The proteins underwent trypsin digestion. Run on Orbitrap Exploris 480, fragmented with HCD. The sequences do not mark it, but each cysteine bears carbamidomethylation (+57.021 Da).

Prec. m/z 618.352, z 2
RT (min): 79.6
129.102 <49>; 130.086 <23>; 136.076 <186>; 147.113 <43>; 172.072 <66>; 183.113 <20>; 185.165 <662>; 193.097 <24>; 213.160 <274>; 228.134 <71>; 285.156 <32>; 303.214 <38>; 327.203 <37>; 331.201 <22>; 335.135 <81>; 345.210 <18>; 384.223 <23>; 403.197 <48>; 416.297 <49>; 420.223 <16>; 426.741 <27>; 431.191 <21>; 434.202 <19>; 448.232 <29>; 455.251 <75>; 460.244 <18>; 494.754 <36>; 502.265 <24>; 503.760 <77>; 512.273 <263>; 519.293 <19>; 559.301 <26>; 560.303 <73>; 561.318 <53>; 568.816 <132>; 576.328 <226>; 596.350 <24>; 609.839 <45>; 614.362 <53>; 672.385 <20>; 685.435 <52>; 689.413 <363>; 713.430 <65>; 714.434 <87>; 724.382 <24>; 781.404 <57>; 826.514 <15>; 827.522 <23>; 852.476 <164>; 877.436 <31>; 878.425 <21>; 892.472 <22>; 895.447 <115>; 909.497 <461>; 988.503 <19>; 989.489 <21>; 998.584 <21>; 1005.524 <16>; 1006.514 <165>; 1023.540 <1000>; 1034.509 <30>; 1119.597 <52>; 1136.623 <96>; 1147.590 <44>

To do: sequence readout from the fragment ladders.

Precursor record: m/z 618.352 | charge 2+ | neutral mass 1234.689 Da.

In the y series, reading runs from the C-terminus and begins at water plus a proton (19.018):
y1 147.113: +128.095 = K
y2 303.214: +156.101 = R
y3 416.297: +113.083 = L/I
y4 576.328: +160.031 = C(+57.02)
y5 689.413: +113.085 = L/I
y6 852.476: +163.063 = Y
y7 909.497: +57.021 = G
y8 1023.540: +114.043 = N
y9 1136.623: +113.083 = L/I
Gap from the last y ion to MH+: 99.07 = V

With a proton (1.007) as the starting point, the b ladder from the N-terminus reads:
b2 213.160: +212.153 = a gap consistent with L/I + V
b3 327.203: +114.043 = N
b4 384.223: +57.020 = G

For the matched peptide, VLNGYLCLRK, the calculated mass is 1234.686 Da. Telling L from I takes more than these masses.

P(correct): 0.99
Peaks accounted for: y8 = 1023.540, a2 = 185.165, y7 = 909.497, y5 = 689.413, b2 = 213.160, y8(2+) = 512.273, y4 = 576.328, Imm-Y = 136.076, y8-NH3 = 1006.514, y6 = 852.476, y9(2+) = 568.816, y9 = 1136.623, int(NGY) = 335.135, y8-NH3(2+) = 503.760, y7(2+) = 455.251, y9-NH3(2+) = 560.303, int(LN) = 228.134, int(NG) = 172.072, y9-NH3 = 1119.597, y1-H2O = 129.102, y3 = 416.297, prec-NH3(2+) = 609.839, y1 = 147.113, y2 = 303.214, b3 = 327.203, int(LNG) = 285.156, y6(2+) = 426.741, y4-NH3 = 559.301, y1-NH3 = 130.086, b4 = 384.223, y7-NH3 = 892.472, y5-NH3 = 672.385, y5(2+) = 345.210